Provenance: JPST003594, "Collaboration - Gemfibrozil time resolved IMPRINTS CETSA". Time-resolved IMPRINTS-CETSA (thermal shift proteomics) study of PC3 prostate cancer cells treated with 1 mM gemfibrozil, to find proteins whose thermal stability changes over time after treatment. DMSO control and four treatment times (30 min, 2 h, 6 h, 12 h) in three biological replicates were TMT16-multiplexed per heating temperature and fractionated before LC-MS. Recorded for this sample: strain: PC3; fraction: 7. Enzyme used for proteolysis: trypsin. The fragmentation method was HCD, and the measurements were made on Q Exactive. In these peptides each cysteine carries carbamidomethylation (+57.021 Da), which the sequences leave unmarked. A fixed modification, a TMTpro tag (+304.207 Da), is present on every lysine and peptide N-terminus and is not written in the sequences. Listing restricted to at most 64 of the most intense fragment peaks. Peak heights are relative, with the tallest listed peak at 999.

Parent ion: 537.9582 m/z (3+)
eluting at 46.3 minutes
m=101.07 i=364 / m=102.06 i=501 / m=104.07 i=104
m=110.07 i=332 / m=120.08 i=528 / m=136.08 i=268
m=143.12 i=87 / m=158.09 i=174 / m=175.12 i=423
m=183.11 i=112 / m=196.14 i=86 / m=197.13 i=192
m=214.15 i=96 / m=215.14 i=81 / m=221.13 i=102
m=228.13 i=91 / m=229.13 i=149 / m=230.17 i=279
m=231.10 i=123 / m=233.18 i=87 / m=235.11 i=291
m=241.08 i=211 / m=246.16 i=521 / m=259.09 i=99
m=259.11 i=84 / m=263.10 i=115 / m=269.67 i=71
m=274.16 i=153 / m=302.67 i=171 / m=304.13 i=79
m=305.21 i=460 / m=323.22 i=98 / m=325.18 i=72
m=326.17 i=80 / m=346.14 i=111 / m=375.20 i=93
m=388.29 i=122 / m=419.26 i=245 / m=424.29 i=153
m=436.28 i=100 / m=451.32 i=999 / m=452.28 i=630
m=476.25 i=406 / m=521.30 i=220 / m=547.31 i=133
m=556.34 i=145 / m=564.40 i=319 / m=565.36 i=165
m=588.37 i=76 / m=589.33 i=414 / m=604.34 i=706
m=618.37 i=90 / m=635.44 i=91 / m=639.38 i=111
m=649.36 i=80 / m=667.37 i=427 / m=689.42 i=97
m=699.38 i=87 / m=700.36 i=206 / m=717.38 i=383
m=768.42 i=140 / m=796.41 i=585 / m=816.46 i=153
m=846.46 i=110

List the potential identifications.
#1 FSQEVQITEAR - 99%

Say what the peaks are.
ion	m/z
b1	452.28
b4	796.41
imm F	120.08
y2	246.16
imm E	102.06
intact tag	305.21
b3	667.37
y1	175.12
y5	589.33
y4	476.25
imm Q	101.07
b2-H2O	521.30
y6-NH3	700.36
internal-IT-H2O	197.13
y1-NH3	158.09
y7	816.46
a1	424.29
y2-NH3	229.13
a4	768.42
internal-TE	231.10
a3	639.38
y3	375.20
internal-VQ	228.13
y6-H2O	699.38
internal-IT	215.14
b3-H2O	649.36

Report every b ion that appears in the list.
b1, b3 and b4.

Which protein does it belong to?
Ribonucleoside-diphosphate reductase subunit M2 (RRM2, P31350), residues 149 to 159.